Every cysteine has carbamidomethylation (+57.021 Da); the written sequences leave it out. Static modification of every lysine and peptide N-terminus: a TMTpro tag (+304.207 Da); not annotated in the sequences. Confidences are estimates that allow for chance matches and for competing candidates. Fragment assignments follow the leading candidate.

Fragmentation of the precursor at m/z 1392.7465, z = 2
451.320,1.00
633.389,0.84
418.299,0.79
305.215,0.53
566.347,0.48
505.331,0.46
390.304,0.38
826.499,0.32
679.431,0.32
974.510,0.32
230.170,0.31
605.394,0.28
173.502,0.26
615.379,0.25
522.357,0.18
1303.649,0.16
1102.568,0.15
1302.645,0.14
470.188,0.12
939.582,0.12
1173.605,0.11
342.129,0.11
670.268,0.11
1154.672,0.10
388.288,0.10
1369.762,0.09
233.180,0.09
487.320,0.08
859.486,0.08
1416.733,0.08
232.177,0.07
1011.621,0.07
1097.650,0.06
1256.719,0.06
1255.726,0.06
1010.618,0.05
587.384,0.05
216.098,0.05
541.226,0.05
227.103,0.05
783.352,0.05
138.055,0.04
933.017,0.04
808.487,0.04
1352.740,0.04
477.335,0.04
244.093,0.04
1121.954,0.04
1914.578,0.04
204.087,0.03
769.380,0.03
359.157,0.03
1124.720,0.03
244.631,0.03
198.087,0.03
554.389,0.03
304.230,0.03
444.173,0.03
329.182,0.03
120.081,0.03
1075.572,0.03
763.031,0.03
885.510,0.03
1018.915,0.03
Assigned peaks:
immonium F 120.081
internal SQ-H2O 198.087
internal SQ 216.098
internal PE 227.103
internal DQ 244.093
tag ion 305.215
internal INT 329.182
internal PED 342.129
a(1) 390.304
b(1) 418.299
internal EDQA 444.173
y(1) 451.320
internal QPED 470.188
a(2) 477.335
b(2)-H2O 487.320
b(2) 505.331
internal PEDQA 541.226
y(2) 566.347
a(3) 605.394
b(3)-H2O 615.379
b(3) 633.389
internal PEDQAE 670.268
y(3) 679.431
y(4)-H2O 808.487
y(4) 826.499
b(5) 859.486
y(5) 939.582
b(6) 974.510
y(6) 1010.618
y(6) iso1 1011.621
y(7) 1097.650
b(7) 1102.568
y(8) 1154.672
b(8) 1173.605
y(9) 1255.726
y(9) iso1 1256.719
b(9) 1302.645
b(9) iso1 1303.649
y(10)-NH3 1352.740
y(10) 1369.762
Top candidate: LSQPEDQAEINTGSALFIDK [near certain, 99%]
Modified residues: only the fixed ones; Error: -1.9 ppm; Bonds covered: 18 of 19; Order not shown by the fragments: P4-E5

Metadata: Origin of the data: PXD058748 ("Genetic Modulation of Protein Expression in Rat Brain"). The biological material was derived from Rattus norvegicus. Sample details: material: whole brain. The peptides result from digestion with trypsin. Tandem mass spectra were obtained on Orbitrap Fusion by means of HCD fragmentation.